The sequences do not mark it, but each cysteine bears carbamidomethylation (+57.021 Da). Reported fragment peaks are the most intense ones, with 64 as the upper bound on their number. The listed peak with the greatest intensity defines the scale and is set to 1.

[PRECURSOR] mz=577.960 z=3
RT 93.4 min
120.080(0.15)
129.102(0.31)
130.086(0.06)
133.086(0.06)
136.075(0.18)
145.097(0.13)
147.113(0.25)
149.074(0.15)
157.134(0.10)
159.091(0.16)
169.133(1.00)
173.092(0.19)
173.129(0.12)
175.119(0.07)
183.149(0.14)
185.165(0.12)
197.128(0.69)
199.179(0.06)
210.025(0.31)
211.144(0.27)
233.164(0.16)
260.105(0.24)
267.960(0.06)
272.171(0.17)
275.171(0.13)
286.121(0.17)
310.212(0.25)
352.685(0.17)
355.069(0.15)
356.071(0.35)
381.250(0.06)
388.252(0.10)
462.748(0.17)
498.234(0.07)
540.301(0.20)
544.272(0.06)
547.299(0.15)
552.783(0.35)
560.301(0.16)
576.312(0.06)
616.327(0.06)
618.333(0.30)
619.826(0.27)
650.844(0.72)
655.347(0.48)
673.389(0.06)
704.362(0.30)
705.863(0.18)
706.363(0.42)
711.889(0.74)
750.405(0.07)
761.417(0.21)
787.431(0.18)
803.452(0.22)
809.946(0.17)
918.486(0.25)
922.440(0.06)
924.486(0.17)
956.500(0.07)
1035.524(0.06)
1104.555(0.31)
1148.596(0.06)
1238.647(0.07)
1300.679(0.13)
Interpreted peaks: {"y1": 175.119, "y2": 272.171, "y4": 547.299, "y5": 618.333, "y7": 803.452, "y8": 918.486, "y9": 1104.555, "y9^2+": 552.783, "y11": 1300.679, "y11^2+": 650.844, "b2": 173.092, "y9-NH3^2+": 544.272, "y12-H2O^2+": 705.863, "y12-NH3^2+": 706.363, "b3-H2O": 286.121, "a2": 145.097, "int PVWD": 498.234, "imm(F)": 120.080, "imm(W)": 159.091}
ID: ATMQPVWDGKAFQPR
Probability: 0.99
Modifications: none | Calculated monoisotopic mass: 1730.8563 Da | Matched intensity: 32% | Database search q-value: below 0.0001 | Observed mass: 1730.858 Da | Order not shown by the fragments: A1-T2, M3-Q4, P5-V6, G9-K10, F12-Q13
Likely interfering peptide: IPVIASGGIHNLGDIQK/3 at m/z 577.99, with y1 147.113, b2 211.144, y2 275.171, b3 310.212, y5 560.301, y6 673.389, y7 787.431, y8 924.486, y12 1238.647

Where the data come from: Source species: Pseudomonas aeruginosa PAO1. Peptides were produced with trypsin as the protease. Acquired on Q Exactive.